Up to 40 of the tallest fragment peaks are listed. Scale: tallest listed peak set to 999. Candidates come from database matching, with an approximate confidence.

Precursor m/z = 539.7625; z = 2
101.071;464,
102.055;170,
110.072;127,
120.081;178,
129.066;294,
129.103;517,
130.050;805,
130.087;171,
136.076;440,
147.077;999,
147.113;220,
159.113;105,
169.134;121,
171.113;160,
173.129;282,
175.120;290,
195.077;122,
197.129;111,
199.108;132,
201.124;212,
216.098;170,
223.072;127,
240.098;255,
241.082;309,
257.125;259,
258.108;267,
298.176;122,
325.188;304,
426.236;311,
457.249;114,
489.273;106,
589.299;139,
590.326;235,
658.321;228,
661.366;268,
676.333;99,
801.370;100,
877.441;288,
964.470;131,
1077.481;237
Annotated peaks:
* 147.077 = y1+
* 199.108 = b2+
* 298.176 = b3+
* 426.236 = b4+
* 589.299 = b5+
* 676.333 = b6+
* 129.066 = y1-H2O+
* 130.050 = y1-NH3+
* 257.125 = y2-H2O+
* 258.108 = y2-NH3+
* 658.321 = b6-H2O+
* 171.113 = a2+
* 325.188 = internal PVQ
* 101.071 = imm. Q
* 136.076 = imm. Y
Plausible peptides:
1) TPVQYSQQQ [99%]
Monoisotopic mass: 1077.5091 Da
Mass error: +1.3 ppm
Backbone bonds with an ion: 6 of 8
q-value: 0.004
Taxon: Homo sapiens
Precursor neutral mass: 1077.510 Da

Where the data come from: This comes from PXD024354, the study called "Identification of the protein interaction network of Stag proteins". The origin of the sample is Homo sapiens. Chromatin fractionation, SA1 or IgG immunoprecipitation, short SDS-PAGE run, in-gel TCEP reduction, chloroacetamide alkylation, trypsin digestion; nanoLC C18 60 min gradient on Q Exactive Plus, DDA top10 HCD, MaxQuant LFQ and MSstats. Sample details: strain: HCT116 RAD21-mAID-mClover OsTIR1; material: chromatin-bound protein immunoprecipitate. The protease here was trypsin. Fragment m/z values are singly charged equivalents where a charge could be assigned, and as recorded otherwise.